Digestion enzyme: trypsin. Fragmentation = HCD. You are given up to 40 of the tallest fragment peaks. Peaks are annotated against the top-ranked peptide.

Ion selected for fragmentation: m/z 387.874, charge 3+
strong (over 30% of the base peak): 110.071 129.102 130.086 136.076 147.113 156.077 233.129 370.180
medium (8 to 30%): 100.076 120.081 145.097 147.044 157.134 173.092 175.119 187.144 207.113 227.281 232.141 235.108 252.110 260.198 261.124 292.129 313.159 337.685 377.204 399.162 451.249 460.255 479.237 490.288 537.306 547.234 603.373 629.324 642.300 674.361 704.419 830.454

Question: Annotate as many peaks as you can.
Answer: {"147.113": "y1", "260.198": "y2", "537.306": "y4", "674.361": "y5", "337.685": "y5²⁺", "830.454": "y7", "451.249": "y8²⁺", "261.124": "b2", "313.159": "b6²⁺", "370.180": "b7²⁺", "129.102": "y1-H2O", "130.086": "y1-NH3", "233.129": "a2", "207.113": "internal-YA-CO", "235.108": "internal-YA", "252.110": "internal-HN", "292.129": "internal-YAG", "110.071": "immonium H", "136.076": "immonium Y"}

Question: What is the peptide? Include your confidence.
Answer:
1. PYAGVHNYLK | 0.99

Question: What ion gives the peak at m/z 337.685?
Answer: m/z 337.685, ion y5²⁺, the last 5 residues (HNYLK), charge 2+.